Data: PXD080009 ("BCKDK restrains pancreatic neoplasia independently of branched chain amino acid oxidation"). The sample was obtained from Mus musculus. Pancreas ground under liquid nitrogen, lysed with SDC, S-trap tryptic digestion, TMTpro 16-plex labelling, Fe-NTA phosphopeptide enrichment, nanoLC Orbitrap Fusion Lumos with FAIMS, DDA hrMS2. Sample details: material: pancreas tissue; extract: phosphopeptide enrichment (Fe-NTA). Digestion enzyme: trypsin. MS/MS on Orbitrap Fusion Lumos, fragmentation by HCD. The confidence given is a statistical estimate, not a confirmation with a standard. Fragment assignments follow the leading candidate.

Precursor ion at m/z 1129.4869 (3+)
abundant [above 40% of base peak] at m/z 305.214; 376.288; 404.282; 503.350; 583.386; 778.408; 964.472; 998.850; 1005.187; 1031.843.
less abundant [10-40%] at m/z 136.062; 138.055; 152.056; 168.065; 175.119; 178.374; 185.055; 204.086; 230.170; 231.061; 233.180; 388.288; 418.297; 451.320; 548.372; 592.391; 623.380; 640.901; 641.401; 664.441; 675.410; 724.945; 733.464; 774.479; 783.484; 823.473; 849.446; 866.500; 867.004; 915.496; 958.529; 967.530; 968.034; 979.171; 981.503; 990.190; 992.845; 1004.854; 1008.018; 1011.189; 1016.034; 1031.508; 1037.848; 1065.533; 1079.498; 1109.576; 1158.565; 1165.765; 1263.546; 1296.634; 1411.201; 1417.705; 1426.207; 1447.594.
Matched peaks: b1 = 404.282; y5-H3PO4 2+ = 583.386; b4 = 778.408; b6 = 964.472; a1 = 376.288; b2 = 503.350; cleaved tag = 305.214; y3 = 664.441; b7 = 1079.498; y1 = 175.119; b9-H3PO4 = 1263.546; y9-H3PO4 2+ = 823.473; y4-H3PO4 = 733.464; b5 = 849.446; y6-H3PO4 2+ isotope = 641.401; y6-H3PO4 2+ = 640.901; y5-H3PO4 = 1165.765
Best match: [TMTpro]-VVC[Carbamidomethyl]DADDS[Phospho]DS[Phospho]DVVS[Phospho]DK[TMTpro]S[Phospho]GK[TMTpro]R
Est. probability: 95%
Modifications: a TMTpro tag on the N-terminus, carbamidomethylation on C3, phosphorylation on S8, phosphorylation on S10, phosphorylation on S14, a TMTpro tag on K16, phosphorylation on S17 and a TMTpro tag on K19
Formula: C108[13C]21H219N29[15N]6O59P4S
Precursor error: -0.6 ppm
Bond coverage: 8 of 19
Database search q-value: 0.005
Neutral mass: 3385.439 Da